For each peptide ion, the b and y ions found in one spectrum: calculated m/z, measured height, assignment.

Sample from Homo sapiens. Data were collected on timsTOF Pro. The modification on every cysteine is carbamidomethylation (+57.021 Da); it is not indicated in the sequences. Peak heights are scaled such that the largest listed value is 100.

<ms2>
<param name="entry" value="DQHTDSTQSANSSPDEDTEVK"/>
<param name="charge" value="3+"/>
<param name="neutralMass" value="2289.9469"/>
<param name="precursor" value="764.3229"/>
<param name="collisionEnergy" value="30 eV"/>
<MZ>375.224 381.152 393.157 457.186 466.714 476.271 482.199 500.702 510.230 536.221 593.242 597.226 610.768 636.758 646.286 680.274 720.341 728.800 785.306 786.314 835.368 908.349 913.365 932.421 1000.397 1019.453 1071.434 1088.467 1106.485 1185.477 1220.528 1359.541 1378.597</MZ>
<h>63.9 69.7 63.9 36.9 82.0 54.1 49.2 65.6 71.3 60.6 97.6 29.5 76.2 77.9 87.7 66.4 73.8 78.7 61.5 53.3 67.2 100.0 32.8 62.3 53.3 82.8 18.8 41.0 54.9 27.9 37.7 16.4 34.4</h>
<label>"y3" "b3" "b7^2" "b8^2" "y8^2" "y4" "b4" "b9^2" "y9^2" "b10^2" "b11^2" "b5" "y11^2" "b12^2" "y12^2" "b13^2" "y6" "b14^2" "b7" "b15^2" "y7" "b17^2" "b8" "y8" "b9" "y9" "b10" "y20^2" "y10" "b11" "y11" "b13" "y13"</label>
</ms2>

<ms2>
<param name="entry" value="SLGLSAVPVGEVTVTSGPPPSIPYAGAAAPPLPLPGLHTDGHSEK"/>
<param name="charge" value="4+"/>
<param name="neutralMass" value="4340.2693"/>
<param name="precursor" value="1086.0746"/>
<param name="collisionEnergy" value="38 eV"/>
<MZ>371.229 458.261 529.298 628.366 799.420 824.488 847.947 954.502 983.013 1018.532 1148.590 1210.668 1345.700 1410.784 1422.738 1466.254 1554.837</MZ>
<h>28.9 59.4 43.0 68.0 91.4 100.0 77.4 44.5 77.4 34.4 78.9 39.1 69.5 30.5 44.5 59.4 16.4</h>
<label>"b4" "b5" "b6" "b7" "y15^2" "b9" "y16^2" "y19^2" "y20^2" "y21^2" "y23^2" "b13" "y27^2" "b15" "y29^2" "y30^2" "b17"</label>
</ms2>

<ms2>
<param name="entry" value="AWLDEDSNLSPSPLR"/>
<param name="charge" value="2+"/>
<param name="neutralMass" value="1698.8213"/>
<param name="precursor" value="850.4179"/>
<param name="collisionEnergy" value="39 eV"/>
<MZ>258.124 385.256 472.288 486.235 569.341 615.277 656.373 730.304 769.457 817.336 883.500 931.379 970.532 1085.559 1131.495 1329.628</MZ>
<h>38.2 53.3 54.6 33.5 100.0 46.0 34.9 85.5 57.2 47.4 32.2 36.8 36.8 33.5 29.6 30.3</h>
<label>"b2" "y3" "y4" "b4" "y5" "b5" "y6" "b6" "y7" "b7" "y8" "b8" "y9" "y10" "b10" "y12"</label>
</ms2>

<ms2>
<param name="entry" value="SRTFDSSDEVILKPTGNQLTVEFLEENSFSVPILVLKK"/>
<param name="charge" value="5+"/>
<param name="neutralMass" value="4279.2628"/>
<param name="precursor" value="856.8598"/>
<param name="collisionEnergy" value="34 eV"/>
<MZ>562.746 619.288 675.830 810.581 896.374 1046.090 1096.614 1124.485</MZ>
<h>93.3 76.9 40.4 36.5 84.6 100.0 56.7 18.3</h>
<label>"b10^2" "b11^2" "b12^2" "y7" "b8" "y18^2" "y19^2" "b10"</label>
</ms2>

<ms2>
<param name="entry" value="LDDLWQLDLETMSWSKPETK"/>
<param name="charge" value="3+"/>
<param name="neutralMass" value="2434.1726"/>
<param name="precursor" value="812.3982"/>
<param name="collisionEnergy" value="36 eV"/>
<MZ>248.160 344.145 438.235 457.229 474.256 597.795 602.351 643.309 689.383 771.367 776.372 832.914 875.462 884.451 896.943 962.494 981.469 989.983 999.478 1046.525 1093.535 1094.517 1104.038 1112.562 1161.552 1436.709</MZ>
<h>77.1 90.8 59.6 49.5 100.0 76.1 43.1 50.4 67.9 55.0 25.7 78.0 30.3 8.3 74.3 41.3 94.5 42.2 90.8 23.9 63.3 33.0 95.4 50.4 60.5 28.4</h>
<label>"y2" "b3" "y7^2" "b4" "y4" "y10^2" "y5" "b5" "y6" "b6" "y13^2" "y14^2" "y7" "b7" "y15^2" "y8" "b16^2" "y16^2" "b8" "y17^2" "y9" "b18^2" "y18^2" "b9" "y19^2" "y12"</label>
</ms2>

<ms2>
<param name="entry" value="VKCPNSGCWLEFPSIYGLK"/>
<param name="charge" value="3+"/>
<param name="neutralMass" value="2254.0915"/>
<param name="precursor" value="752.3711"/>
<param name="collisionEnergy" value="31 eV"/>
<MZ>260.197 297.186 388.201 593.366 601.776 680.398 739.831 777.451 924.519 1053.562 1166.646</MZ>
<h>43.8 5.1 26.4 28.7 72.5 30.3 100.0 49.4 38.8 5.6 26.4</h>
<label>"y2" "y5^2" "b3" "y5" "b10^2" "y6" "b12^2" "y7" "y8" "y9" "y10"</label>
</ms2>

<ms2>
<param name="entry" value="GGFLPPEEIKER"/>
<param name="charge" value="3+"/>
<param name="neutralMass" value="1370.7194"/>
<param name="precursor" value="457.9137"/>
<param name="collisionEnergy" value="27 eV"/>
<MZ>262.119 304.162 432.257 450.743 499.269 545.341 674.383 803.426 900.479</MZ>
<h>47.3 54.7 36.0 54.7 66.7 32.0 100.0 56.7 42.0</h>
<label>"b3" "y2" "y3" "y7^2" "y8^2" "y4" "y5" "y6" "y7"</label>
</ms2>

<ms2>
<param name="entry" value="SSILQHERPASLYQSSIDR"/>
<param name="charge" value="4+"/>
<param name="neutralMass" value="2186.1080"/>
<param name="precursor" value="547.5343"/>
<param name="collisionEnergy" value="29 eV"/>
<MZ>288.155 289.151 290.146 401.239 403.230 476.254 490.262 491.254 529.298 560.299 577.294 603.815 660.357 666.357 705.353 741.889 795.400 805.918 893.945</MZ>
<h>55.8 66.7 43.7 47.7 78.2 26.4 100.0 81.1 26.4 59.8 75.3 57.5 54.6 5.2 40.2 55.2 47.7 28.1 78.2</h>
<label>"b3" "y5^2" "y2" "b4" "y3" "b8^2" "y4" "y8^2" "b5" "b10^2" "y5" "b11^2" "b12^2" "b6" "y6" "b13^2" "b7" "b14^2" "y15^2"</label>
</ms2>

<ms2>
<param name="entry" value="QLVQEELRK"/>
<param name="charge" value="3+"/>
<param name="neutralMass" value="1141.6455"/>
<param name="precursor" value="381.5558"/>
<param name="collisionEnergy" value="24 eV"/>
<MZ>208.653 303.214 341.218 416.298 451.259 469.277 498.777 545.341 674.383 802.442</MZ>
<h>92.5 75.7 52.3 94.4 100.0 70.1 100.0 77.6 97.2 54.2</h>
<label>"y3^2" "y2" "b3" "y3" "y7^2" "b4" "b8^2" "y4" "y5" "y6"</label>
</ms2>

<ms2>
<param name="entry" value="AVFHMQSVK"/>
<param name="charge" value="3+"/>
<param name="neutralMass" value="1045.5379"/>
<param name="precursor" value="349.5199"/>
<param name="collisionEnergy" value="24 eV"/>
<MZ>318.181 333.213 365.189 461.272 592.312 729.371 876.440</MZ>
<h>41.6 100.0 43.6 36.2 83.9 34.2 53.0</h>
<label>"b3" "y3" "y6^2" "y4" "y5" "y6" "y7"</label>
</ms2>

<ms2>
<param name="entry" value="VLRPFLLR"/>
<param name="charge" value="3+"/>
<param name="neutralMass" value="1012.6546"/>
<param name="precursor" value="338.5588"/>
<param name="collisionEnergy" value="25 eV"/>
<MZ>288.203 323.208 401.258 401.287 457.800 466.314 548.355 645.408</MZ>
<h>26.1 36.3 34.4 18.1 47.2 22.1 26.9 100.0</h>
<label>"y2" "y5^2" "y6^2" "y3" "y7^2" "b4" "y4" "y5"</label>
</ms2>

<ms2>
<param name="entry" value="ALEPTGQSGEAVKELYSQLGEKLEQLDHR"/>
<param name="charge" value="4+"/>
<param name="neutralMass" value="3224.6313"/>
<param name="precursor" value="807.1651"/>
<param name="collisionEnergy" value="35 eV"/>
<MZ>312.178 314.171 512.271 540.289 584.309 668.347 669.362 697.352 733.392 797.390 858.439 910.474 979.503 1038.569 1043.550 1167.612 1357.691</MZ>
<h>91.7 34.2 78.3 70.8 49.2 59.2 44.2 53.3 100.0 47.5 45.0 45.8 52.5 36.7 49.2 46.7 83.3</h>
<label>"y2" "b3" "b5" "y4" "y9^2" "y5" "y11^2" "b7" "y12^2" "y6" "y14^2" "y7" "y16^2" "y8" "y17^2" "y9" "y24^2"</label>
</ms2>

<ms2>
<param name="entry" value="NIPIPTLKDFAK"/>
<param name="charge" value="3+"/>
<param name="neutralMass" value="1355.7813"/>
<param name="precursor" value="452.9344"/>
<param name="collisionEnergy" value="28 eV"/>
<MZ>460.266 480.245 608.340 721.424 822.472 919.525</MZ>
<h>58.4 100.0 38.5 16.1 6.9 47.7</h>
<label>"y8^2" "y4" "y5" "y6" "y7" "y8"</label>
</ms2>

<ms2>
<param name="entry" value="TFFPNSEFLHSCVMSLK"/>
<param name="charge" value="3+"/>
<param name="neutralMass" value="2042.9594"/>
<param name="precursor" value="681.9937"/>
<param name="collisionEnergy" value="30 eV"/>
<MZ>249.123 347.229 396.192 577.338 607.287 611.310 719.347 734.322 737.368 776.368 824.400 824.895 898.429 961.459 971.963 1221.612</MZ>
<h>87.1 100.0 61.4 43.6 57.4 54.4 93.1 71.3 49.5 98.0 22.8 62.4 91.1 73.3 69.3 50.5</h>
<label>"b2" "y3" "b3" "y5" "b5" "y10^2" "y12^2" "b12^2" "y6" "y13^2" "y7" "y14^2" "y15^2" "y8" "y16^2" "y10"</label>
</ms2>